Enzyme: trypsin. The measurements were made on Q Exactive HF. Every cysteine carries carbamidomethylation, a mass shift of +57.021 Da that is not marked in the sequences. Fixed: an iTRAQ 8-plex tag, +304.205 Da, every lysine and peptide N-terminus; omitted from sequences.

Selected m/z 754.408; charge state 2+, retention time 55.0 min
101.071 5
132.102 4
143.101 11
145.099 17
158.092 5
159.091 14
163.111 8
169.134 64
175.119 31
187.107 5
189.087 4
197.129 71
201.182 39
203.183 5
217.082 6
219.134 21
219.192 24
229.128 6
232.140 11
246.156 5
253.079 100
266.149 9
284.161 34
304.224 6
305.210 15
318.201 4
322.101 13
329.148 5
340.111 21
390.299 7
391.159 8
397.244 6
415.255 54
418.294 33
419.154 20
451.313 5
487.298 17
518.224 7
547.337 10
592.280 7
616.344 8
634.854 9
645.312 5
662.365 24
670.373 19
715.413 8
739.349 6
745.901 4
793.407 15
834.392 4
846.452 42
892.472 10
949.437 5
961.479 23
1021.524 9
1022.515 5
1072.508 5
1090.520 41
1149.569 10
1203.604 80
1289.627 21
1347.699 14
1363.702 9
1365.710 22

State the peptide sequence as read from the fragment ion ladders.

Precursor m/z 754.408 at 2+ works out to 1506.801 Da neutral mass.

y ladder as read from the C-terminus, with water plus a proton (19.018) as the base:
y1 175.119: +156.101 = R
y2 246.156: +71.037 = A
y4 487.298: +241.142 = possibly L/I + Q (order not shown)
y5 616.344: +129.046 = E
y6 715.413: +99.069 = V
y7 846.452: +131.039 = M
y8 961.479: +115.027 = D
y9 1090.520: +129.041 = E
Delta mass, final y ion to intact peptide (MH+): 417.29 = L/I with the terminal +304.21

b series, N-terminal residue first, counted from a proton (1.007):
b1 418.294: +417.287 = L/I with the terminal +304.21
b2 547.337: +129.043 = E
b3 662.365: +115.028 = D
b4 793.407: +131.042 = M
b5 892.472: +99.065 = V
b6 1021.524: +129.052 = E
b7 1149.569: +128.045 = Q
From: last b ion; to: whole peptide (MH+ - H2O); difference: 340.23 = an unassigned stretch

Given the precursor mass, the b ion at 1149.569 and the y ion at 246.156 break bonds that are 113.09 apart: L/I

This spectrum was matched to LEDMVEQLAR, which has a computed mass of 1506.802 Da. Telling L from I takes more than these masses.

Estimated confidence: 0.99
Peak identities:
| m/z | ion |
|---|---|
| 846.452 | y7 |
| 1090.520 | y9 |
| 418.294 | b1 |
| 175.119 | y1 |
| 662.365 | b3 |
| 961.479 | y8 |
| 487.298 | y4 |
| 793.407 | b4 |
| 305.210 | cleaved tag |
| 547.337 | b2 |
| 892.472 | b5 |
| 1149.569 | b7 |
| 1021.524 | b6 |
| 715.413 | y6 |
| 616.344 | y5 |
| 390.299 | a1 |
| 229.128 | y2-NH3 |
| 246.156 | y2 |
| 158.092 | y1-NH3 |
| 1072.508 | y9-H2O |
| 101.071 | Q immonium |
| 745.901 | parent-NH3^2 |